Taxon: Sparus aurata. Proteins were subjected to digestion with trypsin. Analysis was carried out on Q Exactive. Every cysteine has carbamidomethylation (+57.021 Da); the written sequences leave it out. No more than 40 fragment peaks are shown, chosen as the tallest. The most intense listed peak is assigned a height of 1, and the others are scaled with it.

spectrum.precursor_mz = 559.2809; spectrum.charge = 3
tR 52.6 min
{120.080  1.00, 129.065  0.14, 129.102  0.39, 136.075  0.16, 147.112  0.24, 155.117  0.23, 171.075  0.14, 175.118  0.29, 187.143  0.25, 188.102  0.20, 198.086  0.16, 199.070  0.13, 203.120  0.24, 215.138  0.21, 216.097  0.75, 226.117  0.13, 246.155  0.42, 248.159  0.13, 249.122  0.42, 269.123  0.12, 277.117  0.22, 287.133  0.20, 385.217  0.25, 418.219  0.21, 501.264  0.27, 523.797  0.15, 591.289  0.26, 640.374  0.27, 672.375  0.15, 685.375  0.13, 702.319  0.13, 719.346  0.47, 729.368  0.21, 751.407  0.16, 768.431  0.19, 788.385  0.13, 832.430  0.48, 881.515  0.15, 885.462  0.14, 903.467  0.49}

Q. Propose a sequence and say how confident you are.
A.
  FEESSSQLQAAIHTK (firm, 99%)

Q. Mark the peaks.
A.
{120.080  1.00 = immonium F, 129.065  0.14 = ?, 129.102  0.39 = y1-18, 136.075  0.16 = ?, 147.112  0.24 = y1, 155.117  0.23 = ?, 171.075  0.14 = ?, 175.118  0.29 = ?, 187.143  0.25 = ?, 188.102  0.20 = ?, 198.086  0.16 = ?, 199.070  0.13 = ?, 203.120  0.24 = ?, 215.138  0.21 = ?, 216.097  0.75 = ?, 226.117  0.13 = ?, 246.155  0.42 = ?, 248.159  0.13 = y2, 249.122  0.42 = a2, 269.123  0.12 = ?, 277.117  0.22 = b2, 287.133  0.20 = ?, 385.217  0.25 = y3, 418.219  0.21 = ?, 501.264  0.27 = ?, 523.797  0.15 = ?, 591.289  0.26 = ?, 640.374  0.27 = y6, 672.375  0.15 = ?, 685.375  0.13 = ?, 702.319  0.13 = ?, 719.346  0.47 = ?, 729.368  0.21 = ?, 751.407  0.16 = y7-17, 768.431  0.19 = y7, 788.385  0.13 = ?, 832.430  0.48 = ?, 881.515  0.15 = y8, 885.462  0.14 = ?, 903.467  0.49 = ?}

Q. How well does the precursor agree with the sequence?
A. The expected m/z is 559.2810, making the error -0.3 ppm.